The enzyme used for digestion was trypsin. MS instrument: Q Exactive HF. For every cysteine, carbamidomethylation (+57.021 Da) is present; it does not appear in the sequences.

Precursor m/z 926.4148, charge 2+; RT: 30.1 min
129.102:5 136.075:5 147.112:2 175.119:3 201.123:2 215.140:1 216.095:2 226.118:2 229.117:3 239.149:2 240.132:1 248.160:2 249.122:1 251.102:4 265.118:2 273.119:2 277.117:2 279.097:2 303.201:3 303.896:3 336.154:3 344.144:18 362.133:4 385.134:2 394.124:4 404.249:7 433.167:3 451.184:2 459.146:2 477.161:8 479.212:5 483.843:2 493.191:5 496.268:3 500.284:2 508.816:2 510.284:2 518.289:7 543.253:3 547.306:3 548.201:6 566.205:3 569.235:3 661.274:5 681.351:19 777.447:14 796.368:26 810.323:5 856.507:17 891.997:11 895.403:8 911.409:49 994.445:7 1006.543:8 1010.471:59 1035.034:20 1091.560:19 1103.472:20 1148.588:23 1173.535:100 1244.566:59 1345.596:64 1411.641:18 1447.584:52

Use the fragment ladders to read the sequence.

The neutral mass of the precursor (m/z 926.4148, 2+) is 1850.815 Da.

y series from the C-terminal end, starting value H2O + H+ (19.018):
y1 147.112: +128.094 = K
y? 303.201: +156.089 = a gap that may be R, or G + V (this step gives no order)
y? 404.249: +101.048 = T
y? 518.289: +114.040 = N
y? 681.351: +163.062 = Y
y? 796.368: +115.017 = D
y? 911.409: +115.041 = D
y? 1010.471: +99.062 = V
y? 1173.535: +163.064 = Y
y? 1244.566: +71.031 = A
Between the last y ion and the whole peptide (MH+): 607.26 = unidentified residues

b ladder as read from the N-terminus, with a proton (1.007) as the base:
b2 229.117: +228.110 = a gap that may be D + L/I, or E + V, or M + P (this step gives no order)
b3 344.144: +115.027 = D

Given the precursor mass, the b ion at 344.144 and the y ion at 1244.566 break bonds that are 264.12 apart: a gap that may be T + Y (this step gives no order)

From these steps alone: [228.110 Da]D[264.12 Da]AYVDDYNT[156.089 Da]K.

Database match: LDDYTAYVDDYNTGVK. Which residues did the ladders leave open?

The gap of 228.110 is LD, calculated 228.111.
The gap of 264.12 is YT, calculated 264.111.
The gap of 156.089 is GV, calculated 156.090.
Calculated mass 1850.821 Da; observed 1850.815 Da.

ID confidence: 99%
Peaks accounted for: 129.102 [y1-H2O], 136.075 [Y immonium], 147.112 [y1], 201.123 [a2], 216.095 [internal NT], 229.117 [b2], 251.102 [internal DY-CO], 265.118 [internal YT], 273.119 [internal NTG], 279.097 [internal DY], 303.201 [y3], 336.154 [internal YTA], 344.144 [b3], 394.124 [internal DDY], 404.249 [y4], 493.191 [internal YVDD], 500.284 [y5-H2O], 518.289 [y5], 661.274 [b6-H2O], 681.351 [y6], 796.368 [y7], 911.409 [y8], 1010.471 [y9], 1173.535 [y10], 1244.566 [y11]